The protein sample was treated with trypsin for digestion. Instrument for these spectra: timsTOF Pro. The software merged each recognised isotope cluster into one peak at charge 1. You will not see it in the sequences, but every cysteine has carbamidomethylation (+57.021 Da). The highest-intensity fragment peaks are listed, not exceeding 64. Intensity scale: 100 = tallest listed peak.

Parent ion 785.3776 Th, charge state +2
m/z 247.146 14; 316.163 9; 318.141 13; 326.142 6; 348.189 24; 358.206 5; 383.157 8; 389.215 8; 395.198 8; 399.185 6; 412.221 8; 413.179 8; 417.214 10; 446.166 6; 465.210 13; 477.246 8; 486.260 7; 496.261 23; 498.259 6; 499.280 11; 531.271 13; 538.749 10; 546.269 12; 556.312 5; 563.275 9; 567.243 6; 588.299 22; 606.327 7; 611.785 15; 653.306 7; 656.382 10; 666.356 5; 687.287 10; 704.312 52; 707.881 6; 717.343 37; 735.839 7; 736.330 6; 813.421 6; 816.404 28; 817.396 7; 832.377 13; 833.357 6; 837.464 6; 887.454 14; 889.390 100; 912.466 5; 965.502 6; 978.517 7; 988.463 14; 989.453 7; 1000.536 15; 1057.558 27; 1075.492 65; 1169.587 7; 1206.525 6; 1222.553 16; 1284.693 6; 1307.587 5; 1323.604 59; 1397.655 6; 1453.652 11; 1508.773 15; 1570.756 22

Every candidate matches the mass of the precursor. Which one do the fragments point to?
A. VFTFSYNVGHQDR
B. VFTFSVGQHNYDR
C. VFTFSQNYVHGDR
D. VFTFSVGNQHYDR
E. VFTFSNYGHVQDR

B - VFTFSVGQHNYDR.

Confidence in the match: confident
Fragment annotation: b2+ at 247.15 | b3+ at 348.19 | b4-H2O+ at 477.25 | y4+ at 567.24 | y10++ at 611.79 | y11-H2O++ at 653.31 | y5-NH3+ at 687.29 | y5+ at 704.31 | y12++ at 735.84 | y6+ at 832.38 | y7+ at 889.39 | y8+ at 988.46 | y9+ at 1075.49 | y10+ at 1222.55 | y11+ at 1323.60 | y12-NH3+ at 1453.65